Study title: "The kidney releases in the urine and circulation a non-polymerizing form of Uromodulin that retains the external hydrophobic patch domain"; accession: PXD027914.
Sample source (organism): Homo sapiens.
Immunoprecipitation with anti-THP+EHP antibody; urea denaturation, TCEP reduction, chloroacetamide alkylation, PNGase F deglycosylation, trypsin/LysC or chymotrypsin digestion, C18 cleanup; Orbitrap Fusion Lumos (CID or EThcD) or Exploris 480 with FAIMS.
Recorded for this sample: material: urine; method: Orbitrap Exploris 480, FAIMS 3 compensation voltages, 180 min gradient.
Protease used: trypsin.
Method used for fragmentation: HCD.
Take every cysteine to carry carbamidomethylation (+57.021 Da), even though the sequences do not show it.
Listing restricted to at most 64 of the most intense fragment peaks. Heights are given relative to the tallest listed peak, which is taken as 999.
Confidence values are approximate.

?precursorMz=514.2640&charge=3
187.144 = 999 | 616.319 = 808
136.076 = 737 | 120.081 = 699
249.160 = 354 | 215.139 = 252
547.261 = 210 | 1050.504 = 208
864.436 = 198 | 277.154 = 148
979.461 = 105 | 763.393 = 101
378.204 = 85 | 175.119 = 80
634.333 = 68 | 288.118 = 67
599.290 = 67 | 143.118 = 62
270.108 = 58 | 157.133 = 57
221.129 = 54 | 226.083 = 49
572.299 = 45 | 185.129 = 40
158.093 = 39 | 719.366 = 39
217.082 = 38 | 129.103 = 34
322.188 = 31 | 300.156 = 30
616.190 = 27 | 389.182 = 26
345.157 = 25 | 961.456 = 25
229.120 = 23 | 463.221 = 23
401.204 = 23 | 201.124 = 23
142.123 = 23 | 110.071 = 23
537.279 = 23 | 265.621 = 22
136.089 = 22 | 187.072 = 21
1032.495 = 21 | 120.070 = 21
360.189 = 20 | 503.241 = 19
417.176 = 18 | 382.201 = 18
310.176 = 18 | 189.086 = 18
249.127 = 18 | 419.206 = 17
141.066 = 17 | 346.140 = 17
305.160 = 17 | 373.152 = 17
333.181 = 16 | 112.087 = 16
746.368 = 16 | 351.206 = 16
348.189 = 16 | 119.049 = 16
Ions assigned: no assignments
What it could be: not identified